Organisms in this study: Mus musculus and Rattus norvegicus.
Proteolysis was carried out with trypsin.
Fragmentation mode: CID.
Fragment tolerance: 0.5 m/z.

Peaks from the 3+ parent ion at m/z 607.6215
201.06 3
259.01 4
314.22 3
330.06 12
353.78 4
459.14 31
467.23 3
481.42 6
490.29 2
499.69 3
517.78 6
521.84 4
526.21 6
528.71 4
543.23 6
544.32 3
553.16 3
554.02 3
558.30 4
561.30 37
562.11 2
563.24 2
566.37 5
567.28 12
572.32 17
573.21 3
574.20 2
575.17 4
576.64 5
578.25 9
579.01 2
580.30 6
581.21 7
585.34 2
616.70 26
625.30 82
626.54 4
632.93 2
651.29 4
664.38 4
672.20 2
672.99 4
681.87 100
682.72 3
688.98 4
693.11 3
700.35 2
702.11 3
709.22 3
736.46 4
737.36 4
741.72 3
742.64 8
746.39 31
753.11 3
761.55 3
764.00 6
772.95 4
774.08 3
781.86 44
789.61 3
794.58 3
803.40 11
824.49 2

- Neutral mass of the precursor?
  The calculation (m/z − 1.00728) × 3 returns 1819.843 Da.

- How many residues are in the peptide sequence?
  17 residues long.

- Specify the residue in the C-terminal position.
  Lysine, i.e. K.

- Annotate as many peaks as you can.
  y5 (578.25) | y9²⁺ (467.23) | y10²⁺ +T (517.78) | y11²⁺ +S (561.30) | y12²⁺ +Q (625.30) | y13²⁺ +I (681.87) | y14²⁺ +E (746.39) | y15²⁺ +A (781.86) | b2 +[Gln->pyro-Glu]-QM[Oxidation] (259.01) | b3 +A (330.06) | b4 +E (459.14) | b5 +I (572.32) | b6 +Q (700.35) | y12-NH3²⁺ or y12-H2O²⁺ (616.70) | b5 M+1 (573.21)

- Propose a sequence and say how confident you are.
  [Gln->pyro-Glu]-QM[Oxidation]AEIQSTAGVKPSC[Carbamidomethyl]SK
ID confidence: 99%

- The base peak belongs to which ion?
  Identity of m/z 681.87: y13²⁺ - the last 13 residues (IQSTAGVKPSCSK), charge 2+.

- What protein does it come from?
  Neurexin-1 (Nrxn1, Q9CS84, Mus musculus), residues 665 to 681.

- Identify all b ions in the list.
  b2, b3, b4, b5 and b6.